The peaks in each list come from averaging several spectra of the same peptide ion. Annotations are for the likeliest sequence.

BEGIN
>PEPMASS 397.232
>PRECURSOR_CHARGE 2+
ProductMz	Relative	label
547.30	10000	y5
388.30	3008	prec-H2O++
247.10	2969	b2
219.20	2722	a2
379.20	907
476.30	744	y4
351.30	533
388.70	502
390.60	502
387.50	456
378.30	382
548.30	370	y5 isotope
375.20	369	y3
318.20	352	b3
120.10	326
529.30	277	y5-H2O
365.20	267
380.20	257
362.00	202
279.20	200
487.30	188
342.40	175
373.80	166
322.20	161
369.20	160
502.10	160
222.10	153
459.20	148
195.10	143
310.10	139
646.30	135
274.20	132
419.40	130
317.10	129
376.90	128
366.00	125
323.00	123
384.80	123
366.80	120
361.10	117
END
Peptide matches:
1. FVATTVR 99%
PTMs: none | Elemental formula: C36H60N10O10 | Intensity explained: 74% | Cleavages seen: 3 of 6 | Protein's organism: Schizosaccharomyces pombe | Order not shown by the fragments: F1-V2, T5-R7

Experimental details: Taxonomy: Schizosaccharomyces pombe. Fragmentation | CID. Fragments were measured at unit resolution, so match them within 0.5 m/z.